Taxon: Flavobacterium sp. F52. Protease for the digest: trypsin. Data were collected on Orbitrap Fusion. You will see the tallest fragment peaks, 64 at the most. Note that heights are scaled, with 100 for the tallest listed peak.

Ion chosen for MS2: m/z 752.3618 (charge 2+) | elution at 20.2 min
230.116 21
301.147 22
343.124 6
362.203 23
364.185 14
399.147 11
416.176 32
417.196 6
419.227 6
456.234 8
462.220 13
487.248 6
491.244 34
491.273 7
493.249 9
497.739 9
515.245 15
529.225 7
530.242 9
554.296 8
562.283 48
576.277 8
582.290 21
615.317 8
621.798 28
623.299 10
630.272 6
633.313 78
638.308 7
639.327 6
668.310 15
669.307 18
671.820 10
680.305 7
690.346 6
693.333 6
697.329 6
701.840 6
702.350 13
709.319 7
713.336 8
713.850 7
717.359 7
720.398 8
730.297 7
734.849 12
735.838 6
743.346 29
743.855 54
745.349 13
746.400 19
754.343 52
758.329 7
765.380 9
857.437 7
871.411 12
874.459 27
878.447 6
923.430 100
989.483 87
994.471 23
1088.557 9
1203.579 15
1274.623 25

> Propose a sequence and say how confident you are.
1. TQADVDQLAAETNK (99%)

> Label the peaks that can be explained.
y9 989.483
y6 633.313
precursor-NH3²⁺ 743.855
y5 562.283
y4 491.244
b4 416.176
y8 874.459
y12 1274.623
y3 362.203
b3 301.147
b2 230.116
y7 746.400
b5 515.245
y11 1203.579
b8 871.411
b4-NH3 399.147
y10 1088.557
y6-H2O 615.317
b7 758.329
y8-NH3 857.437
y13-NH3²⁺ 693.333
y13²⁺ 701.840
b6 630.272
a5 487.248
Probable co-eluting peptide: YVTFAPSAPGHDSR [z=2] - b3 364.185, b5 582.290, y6 668.310, y9 923.430, y10 994.471